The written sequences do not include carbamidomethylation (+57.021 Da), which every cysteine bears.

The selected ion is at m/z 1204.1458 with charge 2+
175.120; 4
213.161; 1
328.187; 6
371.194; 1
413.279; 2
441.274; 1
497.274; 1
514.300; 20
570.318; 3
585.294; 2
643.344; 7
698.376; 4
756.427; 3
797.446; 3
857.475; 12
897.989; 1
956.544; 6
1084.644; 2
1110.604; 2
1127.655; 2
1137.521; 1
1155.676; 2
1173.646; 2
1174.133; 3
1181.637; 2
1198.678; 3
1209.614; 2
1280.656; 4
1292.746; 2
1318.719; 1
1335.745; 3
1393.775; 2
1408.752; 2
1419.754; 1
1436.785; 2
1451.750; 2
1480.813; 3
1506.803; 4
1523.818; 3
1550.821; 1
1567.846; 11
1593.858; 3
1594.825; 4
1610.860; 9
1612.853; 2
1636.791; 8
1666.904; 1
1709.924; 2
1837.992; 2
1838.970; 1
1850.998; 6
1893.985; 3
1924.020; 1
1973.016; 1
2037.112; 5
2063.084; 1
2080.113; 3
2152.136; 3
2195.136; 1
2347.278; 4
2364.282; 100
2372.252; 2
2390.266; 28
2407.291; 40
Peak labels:
m/z 175.120: y1
m/z 514.300: y4
m/z 643.344: y5
m/z 756.427: y6
m/z 857.475: y7
m/z 956.544: y8
m/z 1127.655: y9
m/z 1198.678: y10
m/z 1335.745: y11
m/z 1436.785: y12
m/z 1523.818: y13
m/z 1610.860: y14
m/z 1709.924: y15
m/z 1837.992: y16
m/z 2080.113: y18
m/z 2195.136: y19
m/z 213.161: b2
m/z 328.187: b3
m/z 441.274: b4
m/z 570.318: b5
m/z 698.376: b6
m/z 797.446: b7
m/z 1209.614: b11
m/z 1280.656: b12
m/z 1451.750: b13
m/z 1550.821: b14
m/z 1893.985: b17
m/z 497.274: y4-NH3
m/z 1318.719: y11-NH3
m/z 1419.754: y12-NH3
m/z 1506.803: y13-NH3
m/z 2063.084: y18-NH3
m/z 413.279: a4
m/z 2407.291: parent
m/z 371.194: internal IEQ
Possible identities:
* LVDIEQVSSTHAK[Carbamyl]VTLEPLER: 90%
Mass error: +0.7 ppm
Explained intensity: 45%
Cleavages seen: 17 of 20
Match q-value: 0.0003
Taxon: Enterobacter cloacae
Measured neutral mass: 2406.277 Da
Residues the ladder does not order: L1-V2, P18-E20

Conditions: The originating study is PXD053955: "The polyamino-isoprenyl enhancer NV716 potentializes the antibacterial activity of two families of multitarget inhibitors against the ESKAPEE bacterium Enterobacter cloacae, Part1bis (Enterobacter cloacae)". Species sampled: Enterobacter cloacae. Recorded for this sample: strain: ATCC 23355; material: cell lysate; extract: streptavidin enrichment of click-labelled proteins. Peptides were produced with trypsin as the protease. Instrument of acquisition: Q Exactive Plus. Fragment m/z values are singly charged equivalents where a charge could be assigned, and as recorded otherwise.